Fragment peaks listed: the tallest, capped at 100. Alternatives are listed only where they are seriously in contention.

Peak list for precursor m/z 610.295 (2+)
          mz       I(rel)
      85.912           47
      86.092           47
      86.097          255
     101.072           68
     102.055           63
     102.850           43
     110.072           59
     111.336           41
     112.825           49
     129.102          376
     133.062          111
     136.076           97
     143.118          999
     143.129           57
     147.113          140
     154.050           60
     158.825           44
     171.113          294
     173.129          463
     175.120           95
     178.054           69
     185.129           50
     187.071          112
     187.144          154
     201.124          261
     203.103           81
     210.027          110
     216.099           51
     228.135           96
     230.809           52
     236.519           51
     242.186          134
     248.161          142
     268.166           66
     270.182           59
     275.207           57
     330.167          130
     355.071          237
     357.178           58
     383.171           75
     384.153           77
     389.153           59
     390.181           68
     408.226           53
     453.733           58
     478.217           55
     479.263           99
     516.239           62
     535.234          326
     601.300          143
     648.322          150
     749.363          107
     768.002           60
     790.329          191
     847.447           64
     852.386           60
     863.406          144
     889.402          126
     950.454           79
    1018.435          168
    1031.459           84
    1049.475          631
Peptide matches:
- AVGENTLGDDTK (prob. 99%)
Mods: none
Calculated mass: 1218.5728 Da
Cleavages seen: 9 of 11
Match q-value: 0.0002
Residues the ladder does not order: A1-V2
Fragment annotation:
147.113 y1+
248.161 y2+
478.217 y4+
535.234 y5+
648.322 y6+
749.363 y7+
863.406 y8+
1049.475 y10+
171.113 b2+
228.135 b3+
357.178 b4+
129.102 y1-H2O+
1031.459 y10-H2O+
516.239 y10-H2O++
143.118 a2+
187.071 int(GE)
216.099 int(NT)
86.097 Imm-L/I
102.055 Imm-E

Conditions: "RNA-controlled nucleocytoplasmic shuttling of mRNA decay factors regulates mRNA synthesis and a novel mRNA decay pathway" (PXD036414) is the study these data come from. In terms of species, the sample is from Saccharomyces cerevisiae. The sample: treatment: anti-FLAG pull-down (bait Xrn1-FLAG); extract: SDS-PAGE in-gel tryptic digest. For digestion, trypsin was used. Acquired on Q Exactive with HCD.